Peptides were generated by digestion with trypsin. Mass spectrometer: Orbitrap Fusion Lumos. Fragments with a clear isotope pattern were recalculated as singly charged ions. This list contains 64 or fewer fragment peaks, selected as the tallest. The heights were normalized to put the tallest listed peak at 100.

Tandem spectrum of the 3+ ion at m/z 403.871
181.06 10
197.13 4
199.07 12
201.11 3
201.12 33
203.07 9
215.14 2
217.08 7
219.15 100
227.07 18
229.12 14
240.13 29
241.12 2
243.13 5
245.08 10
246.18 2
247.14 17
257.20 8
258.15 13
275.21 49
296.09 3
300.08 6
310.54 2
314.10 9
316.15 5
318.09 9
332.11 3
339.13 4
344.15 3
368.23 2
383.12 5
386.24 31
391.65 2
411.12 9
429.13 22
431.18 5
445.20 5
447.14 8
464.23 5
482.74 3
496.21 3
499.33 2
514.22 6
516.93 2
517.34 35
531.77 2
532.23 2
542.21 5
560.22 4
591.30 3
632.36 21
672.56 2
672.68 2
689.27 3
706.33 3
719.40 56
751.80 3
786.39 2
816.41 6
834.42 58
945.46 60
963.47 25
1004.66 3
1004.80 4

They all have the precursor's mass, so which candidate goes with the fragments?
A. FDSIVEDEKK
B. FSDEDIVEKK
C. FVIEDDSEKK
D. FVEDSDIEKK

Candidate D. b and y ion matches: 2 for A, 2 for B, 4 for C and 8 for D.

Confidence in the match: near certain
Interpreted peaks: 275.21 -> y2+; 517.34 -> y4+; 632.36 -> y5+; 719.40 -> y6+; 834.42 -> y7+; 963.47 -> y8+; 531.77 -> y9++; 247.14 -> b2+; 257.20 -> y2-H2O+; 386.24 -> y3-H2O+; 499.33 -> y4-H2O+; 816.41 -> y7-H2O+; 945.46 -> y8-H2O+; 219.15 -> a2+; 201.12 -> internal VE-CO; 203.07 -> internal DS; 215.14 -> internal IE-CO; 217.08 -> internal ED-CO; 227.07 -> internal ED-H2O; 229.12 -> internal VE; 240.13 -> internal EK-H2O; 243.13 -> internal IE; 245.08 -> internal ED; 258.15 -> internal EK; 300.08 -> internal DSD-H2O; 314.10 -> internal EDS-H2O; 316.15 -> internal SDI; 318.09 -> internal DSD; 332.11 -> internal EDS; 344.15 -> internal VED; 431.18 -> internal VEDS; 445.20 -> internal SDIE; 447.14 -> internal EDSD